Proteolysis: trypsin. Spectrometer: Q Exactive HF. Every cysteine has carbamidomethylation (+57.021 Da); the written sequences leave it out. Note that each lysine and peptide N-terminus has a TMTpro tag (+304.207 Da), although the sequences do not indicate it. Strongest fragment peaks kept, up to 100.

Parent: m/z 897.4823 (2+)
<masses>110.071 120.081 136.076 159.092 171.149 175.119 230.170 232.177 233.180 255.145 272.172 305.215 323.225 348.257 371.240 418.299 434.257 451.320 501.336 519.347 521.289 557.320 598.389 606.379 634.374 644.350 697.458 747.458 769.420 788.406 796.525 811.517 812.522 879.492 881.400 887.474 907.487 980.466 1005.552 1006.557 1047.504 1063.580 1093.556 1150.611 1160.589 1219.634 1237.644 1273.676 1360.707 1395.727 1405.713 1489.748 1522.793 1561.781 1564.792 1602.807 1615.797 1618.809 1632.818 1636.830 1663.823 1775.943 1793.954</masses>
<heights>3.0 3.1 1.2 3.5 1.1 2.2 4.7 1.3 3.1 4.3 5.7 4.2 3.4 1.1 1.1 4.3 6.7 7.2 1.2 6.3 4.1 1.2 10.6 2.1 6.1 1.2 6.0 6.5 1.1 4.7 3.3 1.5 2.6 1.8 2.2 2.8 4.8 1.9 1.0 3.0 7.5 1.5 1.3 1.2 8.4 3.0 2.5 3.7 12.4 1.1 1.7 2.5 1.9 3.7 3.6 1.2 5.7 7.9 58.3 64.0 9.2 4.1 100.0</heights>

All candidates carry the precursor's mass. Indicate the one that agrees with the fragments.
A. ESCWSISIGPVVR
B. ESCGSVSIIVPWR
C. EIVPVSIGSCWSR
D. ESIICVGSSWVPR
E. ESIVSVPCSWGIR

The answer is ESIICVGSSWVPR, option D.

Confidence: 99%
Assigned peaks: 175.119 y1 | 272.172 y2 | 371.240 y3 | 557.320 y4 | 644.350 y5 | 788.406 y7 | 887.474 y8 | 1047.504 y9 | 1160.589 y10 | 1273.676 y11 | 1360.707 y12 | 434.257 b1 | 521.289 b2 | 634.374 b3 | 747.458 b4 | 907.487 b5 | 1006.557 b6 | 1063.580 b7 | 1150.611 b8 | 1237.644 b9 | 1522.793 b11 | 255.145 y2-NH3 | 1219.634 b9-H2O | 1405.713 b10-H2O | 606.379 a3 | 879.492 a5 | 1793.954 precursor | 159.092 imm W | 305.215 cleaved tag